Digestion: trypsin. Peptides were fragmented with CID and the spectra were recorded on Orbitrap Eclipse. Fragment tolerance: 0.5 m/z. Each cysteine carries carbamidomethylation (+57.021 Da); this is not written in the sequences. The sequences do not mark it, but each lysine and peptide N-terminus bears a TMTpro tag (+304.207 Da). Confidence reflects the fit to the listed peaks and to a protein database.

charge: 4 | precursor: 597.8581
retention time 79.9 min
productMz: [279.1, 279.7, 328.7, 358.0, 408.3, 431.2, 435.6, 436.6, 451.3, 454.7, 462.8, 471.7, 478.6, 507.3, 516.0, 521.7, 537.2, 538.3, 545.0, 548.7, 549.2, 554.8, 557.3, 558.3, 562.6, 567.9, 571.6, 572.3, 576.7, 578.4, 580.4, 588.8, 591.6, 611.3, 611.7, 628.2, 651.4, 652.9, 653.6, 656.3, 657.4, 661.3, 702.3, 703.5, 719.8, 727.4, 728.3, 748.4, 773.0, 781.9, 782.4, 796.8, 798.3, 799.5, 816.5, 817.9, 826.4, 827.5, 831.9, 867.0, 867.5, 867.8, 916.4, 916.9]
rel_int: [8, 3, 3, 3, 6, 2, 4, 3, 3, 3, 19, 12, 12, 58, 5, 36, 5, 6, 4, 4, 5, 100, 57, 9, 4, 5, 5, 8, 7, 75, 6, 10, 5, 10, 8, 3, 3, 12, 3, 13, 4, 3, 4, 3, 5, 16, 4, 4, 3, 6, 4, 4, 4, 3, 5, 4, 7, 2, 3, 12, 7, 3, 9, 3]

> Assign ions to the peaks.
279.1 y5++; 478.6 y9++; 557.3 y5+; 558.3 y5+ isotope; 652.9 b7++; 656.3 y6+; 657.4 y6+ isotope; 702.3 b4+; 727.4 y7+; 728.3 y7+ isotope; 781.9 b9++; 826.4 y8+; 827.5 y8+ isotope; 867.0 b11++; 916.4 b12++

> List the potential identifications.
IAVNLGKEEVAVPLDGR - 99%